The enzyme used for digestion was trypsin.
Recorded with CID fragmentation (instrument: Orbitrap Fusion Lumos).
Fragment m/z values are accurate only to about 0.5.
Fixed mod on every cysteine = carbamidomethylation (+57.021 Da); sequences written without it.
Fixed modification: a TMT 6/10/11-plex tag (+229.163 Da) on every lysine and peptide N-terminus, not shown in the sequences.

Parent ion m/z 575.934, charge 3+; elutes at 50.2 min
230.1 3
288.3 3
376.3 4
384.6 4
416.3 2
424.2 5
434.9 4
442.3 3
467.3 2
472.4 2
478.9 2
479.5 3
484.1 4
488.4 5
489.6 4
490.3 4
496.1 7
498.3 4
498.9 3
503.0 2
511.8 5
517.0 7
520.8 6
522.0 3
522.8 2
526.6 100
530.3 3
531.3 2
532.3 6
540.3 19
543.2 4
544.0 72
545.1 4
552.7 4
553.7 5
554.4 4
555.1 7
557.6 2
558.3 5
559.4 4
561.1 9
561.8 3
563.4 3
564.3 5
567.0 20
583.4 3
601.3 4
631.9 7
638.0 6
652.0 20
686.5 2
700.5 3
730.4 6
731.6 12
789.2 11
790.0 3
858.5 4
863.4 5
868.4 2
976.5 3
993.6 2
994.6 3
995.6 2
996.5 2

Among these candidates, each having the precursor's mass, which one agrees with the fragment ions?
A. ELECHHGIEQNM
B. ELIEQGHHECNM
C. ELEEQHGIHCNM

Answer: C, ELEEQHGIHCNM. Series b and y, matched ions: 6 for A, 7 for B and 18 for C.

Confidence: 99%
Peak assignments: b11^3 or b7^2 = 526.6, b9^2 = 652.0, b10^2 or y6 = 731.6, b11^2 = 789.2, y4 = 561.1, b4 = 730.4, y3 = 424.2, b3 = 601.3, b5 = 858.5, y8 = 996.5, y7 = 868.4, b2 = 472.4